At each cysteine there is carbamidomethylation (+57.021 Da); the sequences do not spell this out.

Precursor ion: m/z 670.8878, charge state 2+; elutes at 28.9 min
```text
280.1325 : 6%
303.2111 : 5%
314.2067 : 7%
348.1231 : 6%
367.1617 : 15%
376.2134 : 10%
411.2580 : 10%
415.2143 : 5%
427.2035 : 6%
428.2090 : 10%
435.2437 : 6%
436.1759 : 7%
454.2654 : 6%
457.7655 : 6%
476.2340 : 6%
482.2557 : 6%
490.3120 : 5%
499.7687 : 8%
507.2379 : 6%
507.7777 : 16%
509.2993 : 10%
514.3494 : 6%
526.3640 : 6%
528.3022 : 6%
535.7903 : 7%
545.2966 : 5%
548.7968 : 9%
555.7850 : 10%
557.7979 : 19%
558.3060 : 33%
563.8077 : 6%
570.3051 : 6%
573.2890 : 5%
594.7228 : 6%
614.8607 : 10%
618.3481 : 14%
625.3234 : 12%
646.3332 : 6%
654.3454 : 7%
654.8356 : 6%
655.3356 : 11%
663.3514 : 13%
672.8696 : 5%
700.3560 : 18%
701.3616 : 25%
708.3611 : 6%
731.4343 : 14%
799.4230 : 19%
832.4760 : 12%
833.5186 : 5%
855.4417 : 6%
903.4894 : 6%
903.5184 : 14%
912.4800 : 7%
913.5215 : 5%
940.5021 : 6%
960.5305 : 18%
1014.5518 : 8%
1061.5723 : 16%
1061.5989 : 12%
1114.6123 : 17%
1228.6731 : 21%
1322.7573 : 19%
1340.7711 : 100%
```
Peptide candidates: {"ILTTLVHEMKR": "90%"}
Elemental formula: C59H105N17O16S
Calculated monoisotopic mass: 1339.7646 Da
Precursor mass error: -2.6 ppm
Explained intensity: 29%
Protein's organism: Caulobacter vibrioides
Order not fixed by the main ion series: T3-L5, H7-E8, K10-R11
Fragment matches:
```text
280.1325 : 6% ?
303.2111 : 5% y2
314.2067 : 7% ?
348.1231 : 6% ?
367.1617 : 15% ?
376.2134 : 10% ?
411.2580 : 10% b4-H2O
415.2143 : 5% ?
427.2035 : 6% ?
428.2090 : 10% ?
435.2437 : 6% ?
436.1759 : 7% ?
454.2654 : 6% b8 2+
457.7655 : 6% ?
476.2340 : 6% ?
482.2557 : 6% ?
490.3120 : 5% ?
499.7687 : 8% ?
507.2379 : 6% ?
507.7777 : 16% ?
509.2993 : 10% ?
514.3494 : 6% ?
526.3640 : 6% ?
528.3022 : 6% ?
535.7903 : 7% ?
545.2966 : 5% y4-H2O
548.7968 : 9% y9-H2O 2+
555.7850 : 10% ?
557.7979 : 19% y9 2+
558.3060 : 33% ?
563.8077 : 6% ?
570.3051 : 6% ?
573.2890 : 5% ?
594.7228 : 6% ?
614.8607 : 10% ?
618.3481 : 14% ?
625.3234 : 12% ?
646.3332 : 6% ?
654.3454 : 7% ?
654.8356 : 6% ?
655.3356 : 11% ?
663.3514 : 13% ?
672.8696 : 5% ?
700.3560 : 18% y5
701.3616 : 25% ?
708.3611 : 6% ?
731.4343 : 14% ?
799.4230 : 19% y6
832.4760 : 12% ?
833.5186 : 5% ?
855.4417 : 6% ?
903.4894 : 6% ?
903.5184 : 14% ?
912.4800 : 7% ?
913.5215 : 5% ?
940.5021 : 6% ?
960.5305 : 18% ?
1014.5518 : 8% ?
1061.5723 : 16% ?
1061.5989 : 12% ?
1114.6123 : 17% y9
1228.6731 : 21% ?
1322.7573 : 19% ?
1340.7711 : 100% precursor
```

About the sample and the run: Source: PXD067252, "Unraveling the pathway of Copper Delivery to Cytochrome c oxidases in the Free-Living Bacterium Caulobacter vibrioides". Sample organism: Caulobacter vibrioides NA1000. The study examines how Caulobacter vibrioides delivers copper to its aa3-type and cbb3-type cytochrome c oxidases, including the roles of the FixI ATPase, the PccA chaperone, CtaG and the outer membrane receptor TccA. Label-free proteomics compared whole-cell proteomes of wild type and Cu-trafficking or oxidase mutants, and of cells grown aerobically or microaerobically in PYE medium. Conditions of this sample: strain: NA1000; material: whole cells. The digesting enzyme was trypsin. Data were collected on timsTOF Pro.